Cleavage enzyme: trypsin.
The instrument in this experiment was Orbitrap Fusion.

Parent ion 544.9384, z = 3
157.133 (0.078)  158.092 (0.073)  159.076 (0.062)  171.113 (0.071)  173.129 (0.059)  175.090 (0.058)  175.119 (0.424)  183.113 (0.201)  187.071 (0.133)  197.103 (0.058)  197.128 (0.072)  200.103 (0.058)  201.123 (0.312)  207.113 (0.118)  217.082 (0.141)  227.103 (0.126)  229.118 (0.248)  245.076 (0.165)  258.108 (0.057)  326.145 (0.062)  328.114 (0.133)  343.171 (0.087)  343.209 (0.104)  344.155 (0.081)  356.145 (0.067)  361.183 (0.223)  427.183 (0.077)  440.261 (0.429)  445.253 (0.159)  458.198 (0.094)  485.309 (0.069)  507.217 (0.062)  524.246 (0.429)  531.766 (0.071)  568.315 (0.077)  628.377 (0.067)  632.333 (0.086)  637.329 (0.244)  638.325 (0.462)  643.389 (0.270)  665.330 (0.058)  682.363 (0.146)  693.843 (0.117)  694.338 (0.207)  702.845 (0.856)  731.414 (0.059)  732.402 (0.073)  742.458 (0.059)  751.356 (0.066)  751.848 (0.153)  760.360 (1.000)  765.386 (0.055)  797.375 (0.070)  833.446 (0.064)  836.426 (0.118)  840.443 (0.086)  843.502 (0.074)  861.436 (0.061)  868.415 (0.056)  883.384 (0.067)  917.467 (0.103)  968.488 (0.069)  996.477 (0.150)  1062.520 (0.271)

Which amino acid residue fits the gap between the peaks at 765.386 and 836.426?
Taking the difference yields 71.040, in agreement with alanine (A), residue mass 71.037.

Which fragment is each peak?
158.092 -> y1-17 | 159.076 -> int. EG-28 | 175.119 -> y1 | 187.071 -> int. EG | 200.103 -> int. AQ | 201.123 -> a2 | 217.082 -> int. DE-28 | 227.103 -> int. PE | 229.118 -> b2 | 245.076 -> int. DE | 343.171 -> y3-18 | 344.155 -> y3-17 | 361.183 -> y3 | 458.198 -> int. DEGR | 507.217 -> y4-17 | 524.246 -> y4 | 531.766 -> y9^2 | 637.329 -> y5 | 638.325 -> y11^2 | 665.330 -> b12^2 | 693.843 -> y12-18^2 | 694.338 -> y12-17^2 | 702.845 -> y12^2 | 751.356 -> y13-18^2 | 751.848 -> y13-17^2 | 760.360 -> y13^2 | 765.386 -> y6 | 797.375 -> b7 | 836.426 -> y7 | 868.415 -> b8 | 996.477 -> b9 | 1062.520 -> y9

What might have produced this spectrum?
* LDEGRPEAQLYGER: 99%
Another precursor seems to contribute: AKLTAPEELNQPPAR (3+, m/z 545.63): 343.209 -> y3 | 440.261 -> y4 | 485.309 -> b5 | 682.363 -> y6 | 840.443 -> b8